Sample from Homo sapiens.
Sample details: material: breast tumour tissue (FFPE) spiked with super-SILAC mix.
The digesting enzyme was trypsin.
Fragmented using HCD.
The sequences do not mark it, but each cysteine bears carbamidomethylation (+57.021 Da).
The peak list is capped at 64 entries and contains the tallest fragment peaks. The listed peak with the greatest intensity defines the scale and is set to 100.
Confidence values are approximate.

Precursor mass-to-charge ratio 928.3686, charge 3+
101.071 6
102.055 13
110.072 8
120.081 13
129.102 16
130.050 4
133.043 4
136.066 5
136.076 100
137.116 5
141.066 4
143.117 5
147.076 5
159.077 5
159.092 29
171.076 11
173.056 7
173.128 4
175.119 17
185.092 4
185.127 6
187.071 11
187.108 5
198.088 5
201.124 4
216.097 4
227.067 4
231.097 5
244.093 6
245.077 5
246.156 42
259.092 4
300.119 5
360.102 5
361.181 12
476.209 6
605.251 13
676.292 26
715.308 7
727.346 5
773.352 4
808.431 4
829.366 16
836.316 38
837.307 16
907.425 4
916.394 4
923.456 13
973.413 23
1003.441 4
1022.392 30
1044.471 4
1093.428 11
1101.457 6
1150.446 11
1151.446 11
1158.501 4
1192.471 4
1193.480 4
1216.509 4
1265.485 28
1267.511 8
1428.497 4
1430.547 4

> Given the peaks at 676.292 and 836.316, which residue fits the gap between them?
The spacing comes out at 160.024. That corresponds to cysteine (C) with carbamidomethylation, residue mass 160.031.

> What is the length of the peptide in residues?
Residues: 24.

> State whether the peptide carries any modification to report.
Yes, list oxidation on M3.

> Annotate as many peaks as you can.
y1 +R 175.119
y2 +A 246.156
y3 +D 361.181
y4 +D 476.209
y5 +E 605.251
y6 +A 676.292
y7 +C 836.316
y8 +W 1022.392
y9 +A 1093.428
y10 +G 1150.446
y11 +D 1265.485
b11 1192.471
b7-NH3 715.308
int(TG-H2O) 141.066
int(TG) 159.077
int(DG) 173.056
int(DA) 187.071
int(ED-H2O) 227.067
int(TE) 231.097
int(DGA) 244.093
int(ED) 245.077
int(EDD) 360.102
Imm-Q 101.071
Imm-E 102.055
Imm-C(cam) 133.043
Imm-Y 136.076
Imm-W 159.092
y10 13C 1151.446
b11 13C 1193.480

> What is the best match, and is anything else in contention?
LNM(ox)QTGATEDDYYDGAWCAEDDAR (99%)

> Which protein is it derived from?
Adipocyte enhancer-binding protein 1 (AEBP1, Q8IUX7), residues 417 to 440.

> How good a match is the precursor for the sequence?
The calculated m/z comes out at 928.3659, for an error of +2.9 ppm.

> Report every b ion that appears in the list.
b11.

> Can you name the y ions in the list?
y1, y2, y3, y4, y5, y6, y7, y8, y9, y10 and y11.